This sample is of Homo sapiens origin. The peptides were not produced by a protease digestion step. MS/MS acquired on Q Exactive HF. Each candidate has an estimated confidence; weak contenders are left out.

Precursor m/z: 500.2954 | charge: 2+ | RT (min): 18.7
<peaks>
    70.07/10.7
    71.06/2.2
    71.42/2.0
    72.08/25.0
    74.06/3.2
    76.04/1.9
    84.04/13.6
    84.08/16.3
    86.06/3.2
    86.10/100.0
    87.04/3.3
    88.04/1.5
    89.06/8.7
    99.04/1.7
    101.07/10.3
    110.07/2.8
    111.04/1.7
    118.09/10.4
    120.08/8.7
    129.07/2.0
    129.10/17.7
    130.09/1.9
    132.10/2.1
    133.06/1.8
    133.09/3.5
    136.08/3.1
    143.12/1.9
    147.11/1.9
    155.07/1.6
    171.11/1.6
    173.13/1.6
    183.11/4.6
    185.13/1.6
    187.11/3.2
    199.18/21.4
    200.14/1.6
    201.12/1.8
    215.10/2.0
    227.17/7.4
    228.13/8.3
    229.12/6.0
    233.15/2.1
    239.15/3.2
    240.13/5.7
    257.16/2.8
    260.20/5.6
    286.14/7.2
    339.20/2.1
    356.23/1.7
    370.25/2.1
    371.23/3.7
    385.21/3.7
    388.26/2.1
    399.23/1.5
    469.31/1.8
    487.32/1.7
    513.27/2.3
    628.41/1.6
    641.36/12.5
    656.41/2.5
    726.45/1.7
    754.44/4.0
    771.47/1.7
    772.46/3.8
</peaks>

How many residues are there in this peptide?
Its length is 9 residues.

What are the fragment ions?
72.08 → V immonium
84.04 → Q-NH3 immonium
84.08 → K-NH3 immonium
86.10 → L/I immonium
88.04 → D immonium
101.07 → Q immonium
118.09 → y1
143.12 → int IG-CO
171.11 → int IG
228.13 → y2-H2O
229.12 → y2-NH3
286.14 → int IGD
339.20 → b3-NH3
356.23 → b3
399.23 → int IGDL
469.31 → b4
513.27 → y5-H2O
641.36 → b6
726.45 → a7
754.44 → b7

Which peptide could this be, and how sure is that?
KLNIGDLQV (98%)

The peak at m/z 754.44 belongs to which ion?
For m/z 754.44, the assignment is b7: the first 7 residues (KLNIGDL), charge 1+.

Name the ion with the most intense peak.
Assignment for m/z 86.10: L/I immonium, i.e. the immonium ion of leucine or isoleucine.

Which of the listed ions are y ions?
y1.

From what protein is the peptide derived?
26S proteasome non-ATPase regulatory subunit 13 (PSMD13, Q9UNM6), residues 122 to 130.